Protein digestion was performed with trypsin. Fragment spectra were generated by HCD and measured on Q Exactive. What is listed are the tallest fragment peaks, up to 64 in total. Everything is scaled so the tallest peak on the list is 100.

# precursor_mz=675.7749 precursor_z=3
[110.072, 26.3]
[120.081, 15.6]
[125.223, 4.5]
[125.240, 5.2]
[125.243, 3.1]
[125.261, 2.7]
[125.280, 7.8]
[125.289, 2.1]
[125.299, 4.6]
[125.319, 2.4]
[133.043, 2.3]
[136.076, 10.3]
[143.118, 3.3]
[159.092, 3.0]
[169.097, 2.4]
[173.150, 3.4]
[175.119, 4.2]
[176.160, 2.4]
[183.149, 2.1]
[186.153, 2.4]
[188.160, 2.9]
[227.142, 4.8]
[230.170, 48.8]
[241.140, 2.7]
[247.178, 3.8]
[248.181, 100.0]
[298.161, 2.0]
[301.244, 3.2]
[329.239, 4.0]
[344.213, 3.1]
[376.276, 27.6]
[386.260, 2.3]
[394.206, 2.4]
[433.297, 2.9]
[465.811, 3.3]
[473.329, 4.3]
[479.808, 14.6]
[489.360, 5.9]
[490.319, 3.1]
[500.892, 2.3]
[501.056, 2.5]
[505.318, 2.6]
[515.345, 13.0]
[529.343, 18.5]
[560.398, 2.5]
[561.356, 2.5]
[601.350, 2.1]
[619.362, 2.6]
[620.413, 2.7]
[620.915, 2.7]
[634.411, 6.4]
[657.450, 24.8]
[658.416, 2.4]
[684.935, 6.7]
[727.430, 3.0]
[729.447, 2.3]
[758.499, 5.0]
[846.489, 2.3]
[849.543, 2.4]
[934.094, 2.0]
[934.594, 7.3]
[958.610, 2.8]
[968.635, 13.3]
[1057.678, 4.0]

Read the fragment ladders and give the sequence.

In neutral form, the 3+ precursor at m/z 675.7749 has a mass of 2024.303 Da.

y series from the C-terminal end, starting value H2O + H+ (19.018):
y1 376.276: +357.258 = K(+229.16)
y2 489.360: +113.084 = L/I
y3 560.398: +71.038 = A
y4 657.450: +97.052 = P
y5 758.499: +101.049 = T
y7 968.635: +210.136 = a mass that would fit L/I + P
The last y ion falls 1056.68 short of MH+, which corresponds to an unassigned stretch

Here is the b series, read from the N-terminus and starting from a proton (1.007):
b1 329.239: +328.232 = V with the terminal +229.16
b2 386.260: +57.021 = G
b4 601.350: +215.090 = a mass that would fit N + T, or Q + S
b5 958.610: +357.260 = K(+229.16)
b6 1057.678: +99.068 = V

From these steps alone: [+229.1629]-VG{215.090}K[+229.1629]V{210.136}TPALK[+229.1629]. L = Leu or Ile.

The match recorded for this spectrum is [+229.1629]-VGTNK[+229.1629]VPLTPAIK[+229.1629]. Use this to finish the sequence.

TN accounts for the 215.090 gap (calc. 215.091).
PL accounts for the 210.136 gap (calc. 210.137).
Total: 2024.297 Da calculated, 2024.303 Da from the precursor.

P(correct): 99%
Labelled peaks:
230.170	cleaved tag
301.244	a1
329.239	b1
376.276	y1
386.260	b2
479.808	b5^2
489.360	y2
529.343	b6^2
560.398	y3
601.350	b4
634.411	b8^2
657.450	y4
684.935	b9^2
758.499	y5
958.610	b5
968.635	y7
1057.678	b6